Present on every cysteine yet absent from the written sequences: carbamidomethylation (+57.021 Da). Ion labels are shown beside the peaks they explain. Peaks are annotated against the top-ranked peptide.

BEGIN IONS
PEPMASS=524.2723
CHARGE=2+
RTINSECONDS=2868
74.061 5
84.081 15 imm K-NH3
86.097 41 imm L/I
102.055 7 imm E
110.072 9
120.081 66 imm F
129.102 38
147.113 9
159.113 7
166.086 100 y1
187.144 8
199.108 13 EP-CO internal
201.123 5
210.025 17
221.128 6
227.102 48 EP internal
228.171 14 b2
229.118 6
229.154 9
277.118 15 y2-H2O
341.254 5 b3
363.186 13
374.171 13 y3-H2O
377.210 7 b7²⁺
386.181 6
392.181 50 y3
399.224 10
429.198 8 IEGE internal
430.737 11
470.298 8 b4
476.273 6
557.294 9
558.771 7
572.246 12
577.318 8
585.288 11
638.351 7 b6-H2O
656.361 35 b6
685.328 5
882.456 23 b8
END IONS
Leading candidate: VKIEGEPEF - near certain
Modifications: none
Molecular formula: C48H74N10O16
Calculated monoisotopic mass: 1046.5284 Da
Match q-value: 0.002
Source protein: Periostin (POSTN, Q15063)
Organism: Homo sapiens
Neutral mass: 1046.530 Da
Order not shown by the fragments: V1-K2, G5-E6

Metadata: The sample was taken from Homo sapiens. The sample: material: nasal mucosa tissue; clinical group: chronic rhinosinusitis. The sample was digested using trypsin. Setup: Q Exactive HF, HCD.